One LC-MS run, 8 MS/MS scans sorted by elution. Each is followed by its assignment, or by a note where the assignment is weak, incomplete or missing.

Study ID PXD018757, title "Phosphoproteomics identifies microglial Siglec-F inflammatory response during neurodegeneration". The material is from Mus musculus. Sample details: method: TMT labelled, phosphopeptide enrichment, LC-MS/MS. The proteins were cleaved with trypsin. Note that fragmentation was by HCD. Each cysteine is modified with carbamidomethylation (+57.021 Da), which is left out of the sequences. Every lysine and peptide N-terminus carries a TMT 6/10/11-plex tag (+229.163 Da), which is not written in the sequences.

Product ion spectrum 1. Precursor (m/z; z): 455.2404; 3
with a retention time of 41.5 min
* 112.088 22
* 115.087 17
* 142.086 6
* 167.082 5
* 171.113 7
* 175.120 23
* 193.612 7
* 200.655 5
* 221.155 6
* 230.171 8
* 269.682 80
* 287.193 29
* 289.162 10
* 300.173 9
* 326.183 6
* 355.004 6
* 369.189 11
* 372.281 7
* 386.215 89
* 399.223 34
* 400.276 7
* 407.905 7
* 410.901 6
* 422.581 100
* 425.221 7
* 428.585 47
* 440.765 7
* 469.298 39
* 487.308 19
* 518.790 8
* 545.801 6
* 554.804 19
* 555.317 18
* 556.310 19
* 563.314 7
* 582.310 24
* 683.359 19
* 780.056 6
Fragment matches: 175.120 y1+, 289.162 y3+, 386.215 y4+, 193.612 y4++, 300.173 y6++, 399.223 y8++, 287.193 b1+, 400.276 b2+, 369.189 y4-NH3+, 582.310 y6-NH3+, 683.359 y7-NH3+, 469.298 b3-H3PO4+, 440.765 b7-H3PO4++, 372.281 a2+, 422.581 precursor-H3PO4+++, 112.088 imm(R-NH3), 230.171 cleaved tag
Best hit: GLS[Phospho]PTGRPGGR [99%]
Calculated monoisotopic mass: 1362.6972 Da
Share of listed intensity explained: 59%
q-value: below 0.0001

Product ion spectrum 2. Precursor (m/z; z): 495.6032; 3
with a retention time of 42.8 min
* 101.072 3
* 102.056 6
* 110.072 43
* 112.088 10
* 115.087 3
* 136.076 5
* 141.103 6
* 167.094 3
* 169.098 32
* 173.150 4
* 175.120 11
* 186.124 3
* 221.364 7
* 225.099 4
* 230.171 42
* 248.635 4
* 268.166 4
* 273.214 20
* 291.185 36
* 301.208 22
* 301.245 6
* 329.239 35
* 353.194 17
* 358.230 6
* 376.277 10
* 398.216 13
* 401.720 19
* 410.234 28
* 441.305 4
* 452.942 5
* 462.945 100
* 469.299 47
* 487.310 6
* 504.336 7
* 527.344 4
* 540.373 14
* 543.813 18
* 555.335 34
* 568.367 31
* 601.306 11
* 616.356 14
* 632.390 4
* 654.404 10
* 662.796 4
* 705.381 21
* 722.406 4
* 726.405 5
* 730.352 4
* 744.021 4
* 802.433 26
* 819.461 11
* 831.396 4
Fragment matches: 175.120 y1+, 601.306 y5+, 730.352 y6+, 831.396 y7+, 329.239 b1+, 555.335 b3+, 654.404 b4+, 248.635 y4-H2O++, 301.245 a1+, 527.344 a3+, 102.056 imm(E), 110.072 imm(H), 112.088 imm(R-NH3), 230.171 cleaved tag
Best hit: VPEVTESHTTR [99%]
Calculated monoisotopic mass: 1483.7834 Da
Share of listed intensity explained: 28%
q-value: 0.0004

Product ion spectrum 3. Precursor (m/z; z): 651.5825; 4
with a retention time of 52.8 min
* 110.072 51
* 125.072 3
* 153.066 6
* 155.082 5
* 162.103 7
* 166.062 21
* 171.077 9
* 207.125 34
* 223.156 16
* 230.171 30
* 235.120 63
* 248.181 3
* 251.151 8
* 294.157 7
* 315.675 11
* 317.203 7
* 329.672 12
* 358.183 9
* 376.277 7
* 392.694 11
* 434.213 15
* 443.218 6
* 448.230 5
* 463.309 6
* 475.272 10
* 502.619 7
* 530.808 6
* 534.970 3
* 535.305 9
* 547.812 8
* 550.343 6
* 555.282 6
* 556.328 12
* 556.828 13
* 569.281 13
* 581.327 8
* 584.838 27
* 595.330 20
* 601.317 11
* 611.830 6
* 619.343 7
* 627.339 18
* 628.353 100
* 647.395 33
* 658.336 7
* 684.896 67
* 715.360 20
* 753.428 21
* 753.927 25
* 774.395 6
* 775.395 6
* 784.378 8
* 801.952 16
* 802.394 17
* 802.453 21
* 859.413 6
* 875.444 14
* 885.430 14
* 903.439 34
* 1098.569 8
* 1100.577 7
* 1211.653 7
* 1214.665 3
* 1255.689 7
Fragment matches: 376.277 y1+, 463.309 y2+, 550.343 y3+, 647.395 y4+, 556.328 y9++, 584.838 y10++, 1255.689 y11+, 628.353 y11++, 684.896 y12++, 753.428 y13++, 502.619 y13+++, 801.952 y14++, 534.970 y14+++, 317.203 b1+, 475.272 b3+, 223.156 y2-H2O++, 547.812 y9-NH3++, 619.343 y11-H2O++, 601.317 b5-H3PO4+, 658.336 b6-H3PO4+, 715.360 b7-H3PO4+, 802.394 b8-H3PO4+, 903.439 b9-H3PO4+, 569.281 b11-H3PO4++, 155.082 int(GP), 207.125 int(PH-CO), 235.120 int(PH), 251.151 int(HI), 110.072 imm(H), 230.171 cleaved tag, 556.828 y9++ M+1, 753.927 y13++ M+1, 802.453 y14++ M+1
Best hit: SGTGS[Phospho]GGSTPHISGPGPGRPSSK [95%]
Calculated monoisotopic mass: 2602.2906 Da
Share of listed intensity explained: 72%
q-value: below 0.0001

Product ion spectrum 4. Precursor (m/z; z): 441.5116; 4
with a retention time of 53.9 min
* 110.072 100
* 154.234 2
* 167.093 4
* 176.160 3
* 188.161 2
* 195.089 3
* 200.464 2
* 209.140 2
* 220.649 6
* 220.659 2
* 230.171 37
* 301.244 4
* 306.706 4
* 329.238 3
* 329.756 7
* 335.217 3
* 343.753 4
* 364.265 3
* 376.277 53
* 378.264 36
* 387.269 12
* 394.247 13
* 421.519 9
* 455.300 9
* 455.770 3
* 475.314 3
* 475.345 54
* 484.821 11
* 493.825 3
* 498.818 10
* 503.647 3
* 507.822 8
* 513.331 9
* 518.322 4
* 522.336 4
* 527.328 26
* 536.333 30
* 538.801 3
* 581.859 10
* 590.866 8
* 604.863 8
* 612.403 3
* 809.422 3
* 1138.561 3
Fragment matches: 376.277 y1+, 475.345 y2+, 612.403 y3+, 306.706 y3++, 335.217 y4++, 455.770 y7++, 329.238 b1+, 343.753 b2++, 378.264 b3-H3PO4++, 455.300 b5-H3PO4++, 498.818 b6-H3PO4++, 538.801 b6-H2O++, 527.328 b7-H3PO4++, 301.244 a1+, 167.093 int(GH-CO), 195.089 int(GH), 110.072 imm(H), 230.171 cleaved tag
Best hit: VKS[Phospho]PGSGHVK [99%]
Calculated monoisotopic mass: 1762.0111 Da
Share of listed intensity explained: 68%

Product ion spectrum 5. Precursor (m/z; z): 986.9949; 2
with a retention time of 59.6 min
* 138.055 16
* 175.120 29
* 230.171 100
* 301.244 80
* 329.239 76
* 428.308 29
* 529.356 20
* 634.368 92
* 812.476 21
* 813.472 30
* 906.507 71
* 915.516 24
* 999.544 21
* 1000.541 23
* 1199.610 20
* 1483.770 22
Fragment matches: 175.120 y1+, 634.368 y6+, 329.239 b1+, 428.308 b2+, 529.356 b3+, 999.544 y11-H3PO4+, 1199.610 y13-H3PO4+, 812.476 b6-CH4SO+, 301.244 a1+, 230.171 cleaved tag, 1000.541 y11-H3PO4+ M+1
Best hit: VVTM[Oxidation]AEPGAAS[Phospho]PPPPAR [90%]
Calculated monoisotopic mass: 1971.9692 Da
Share of listed intensity explained: 76%
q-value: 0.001

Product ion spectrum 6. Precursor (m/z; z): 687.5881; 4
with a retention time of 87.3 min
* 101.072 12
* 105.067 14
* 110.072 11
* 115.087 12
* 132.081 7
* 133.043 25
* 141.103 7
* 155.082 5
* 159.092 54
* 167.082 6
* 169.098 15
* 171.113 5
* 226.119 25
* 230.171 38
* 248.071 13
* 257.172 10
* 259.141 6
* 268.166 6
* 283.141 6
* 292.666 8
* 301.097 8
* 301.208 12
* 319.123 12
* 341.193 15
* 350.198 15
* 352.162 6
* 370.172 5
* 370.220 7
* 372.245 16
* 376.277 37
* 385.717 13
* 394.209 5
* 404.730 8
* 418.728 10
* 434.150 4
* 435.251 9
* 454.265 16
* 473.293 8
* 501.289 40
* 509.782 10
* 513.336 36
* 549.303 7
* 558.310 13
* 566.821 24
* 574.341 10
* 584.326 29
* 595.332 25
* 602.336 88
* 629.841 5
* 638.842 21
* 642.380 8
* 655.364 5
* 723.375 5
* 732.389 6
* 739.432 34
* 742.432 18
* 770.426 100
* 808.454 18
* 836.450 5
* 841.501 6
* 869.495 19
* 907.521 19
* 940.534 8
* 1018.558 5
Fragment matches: 376.277 y1+, 513.336 y2+, 257.172 y2++, 642.380 y3+, 739.432 y4+, 370.220 y4++, 301.208 b1+, 372.245 b2+, 501.289 b3+, 602.336 b4+, 770.426 b6+, 869.495 b7+, 940.534 b8+, 808.454 y5-H3PO4+, 404.730 y5-H3PO4++, 907.521 y6-H3PO4+, 454.265 y6-H3PO4++, 566.821 y8-H3PO4++, 595.332 y9-H3PO4++, 638.842 y10-H3PO4++, 584.326 b4-H2O+, 473.293 a3+, 574.341 a4+, 742.432 a6+, 841.501 a7+, 141.103 int(PA-CO), 155.082 int(GP), 169.098 int(PA), 171.113 int(AV), 226.119 int(PQ), 248.071 int(SC), 268.166 int(PAV), 283.141 int(GPQ), 370.172 int(SGPQ), 434.150 int(SCW), 101.072 imm(Q), 110.072 imm(H), 133.043 imm(C(cam)), 159.092 imm(W), 230.171 cleaved tag
Best hit: AAETPAVASCWSGPQVS[Phospho]PEHK [99%]
Calculated monoisotopic mass: 2746.3192 Da
Share of listed intensity explained: 81%
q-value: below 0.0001

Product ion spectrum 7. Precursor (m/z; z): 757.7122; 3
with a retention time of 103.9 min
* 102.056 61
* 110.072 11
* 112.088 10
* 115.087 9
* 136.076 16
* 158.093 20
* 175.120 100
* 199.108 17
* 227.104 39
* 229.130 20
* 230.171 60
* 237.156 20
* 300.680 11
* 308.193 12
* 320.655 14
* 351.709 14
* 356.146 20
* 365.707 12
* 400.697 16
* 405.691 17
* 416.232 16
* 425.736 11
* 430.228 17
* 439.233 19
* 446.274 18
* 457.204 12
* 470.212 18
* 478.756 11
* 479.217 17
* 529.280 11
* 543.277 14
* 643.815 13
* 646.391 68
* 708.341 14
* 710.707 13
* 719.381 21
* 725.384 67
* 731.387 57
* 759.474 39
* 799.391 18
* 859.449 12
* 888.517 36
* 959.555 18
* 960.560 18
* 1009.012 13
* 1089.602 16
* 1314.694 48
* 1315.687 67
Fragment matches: 175.120 y1+, 446.274 y4+, 646.391 y6+, 759.474 y7+, 888.517 y8+, 959.555 y9+, 1314.694 y12+, 237.156 b2++, 320.655 b3++, 479.217 b6++, 158.093 y1-NH3+, 229.130 y2-NH3+, 365.707 b5-H3PO4++, 405.691 b5-H2O++, 859.449 b6-H3PO4+, 430.228 b6-H3PO4++, 470.212 b6-H2O++, 478.756 b7-H3PO4++, 543.277 b8-H3PO4++, 199.108 int(EP-CO), 227.104 int(EP), 356.146 int(EPE), 102.056 imm(E), 112.088 imm(R-NH3), 230.171 cleaved tag, 960.560 y9+ M+1, 1315.687 y12+ M+1
Best hit: SRS[Phospho]TSEPEEAELSLSLAR [50%] or SRSTS[Phospho]EPEEAELSLSLAR [25%] or SRST[Phospho]SEPEEAELSLSLAR [15%] or S[Phospho]RSTSEPEEAELSLSLAR [10%]

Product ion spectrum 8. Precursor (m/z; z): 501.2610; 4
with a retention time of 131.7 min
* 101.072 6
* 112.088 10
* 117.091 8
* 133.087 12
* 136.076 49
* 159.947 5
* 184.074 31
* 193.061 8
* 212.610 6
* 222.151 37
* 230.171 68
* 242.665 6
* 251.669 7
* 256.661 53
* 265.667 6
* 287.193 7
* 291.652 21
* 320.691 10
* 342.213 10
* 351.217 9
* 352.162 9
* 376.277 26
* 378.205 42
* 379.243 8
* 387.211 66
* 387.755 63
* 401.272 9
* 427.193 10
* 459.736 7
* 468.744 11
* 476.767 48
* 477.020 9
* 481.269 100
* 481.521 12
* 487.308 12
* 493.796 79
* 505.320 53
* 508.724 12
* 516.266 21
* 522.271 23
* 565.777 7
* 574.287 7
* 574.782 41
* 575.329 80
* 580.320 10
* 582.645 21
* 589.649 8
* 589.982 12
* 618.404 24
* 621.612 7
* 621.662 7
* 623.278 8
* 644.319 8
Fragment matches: 376.277 y1+, 505.320 y2+, 618.404 y3+, 387.755 y4++, 493.796 y6++, 575.329 y7++, 287.193 b1+, 222.151 b2++, 427.193 b5++, 508.724 b6++, 487.308 y2-H2O+, 379.243 y4-NH3++, 256.661 b3-H3PO4++, 320.691 b4-H3PO4++, 378.205 b5-H3PO4++, 459.736 b6-H3PO4++, 565.777 b8-H3PO4++, 476.767 precursor-H3PO4++++, 101.072 imm(Q), 112.088 imm(R-NH3), 136.076 imm(Y), 230.171 cleaved tag, 477.020 precursor-H3PO4++++ M+1
Best hit: GRS[Phospho]QDYPDRLEK [99%]
Calculated monoisotopic mass: 2001.0086 Da
Share of listed intensity explained: 59%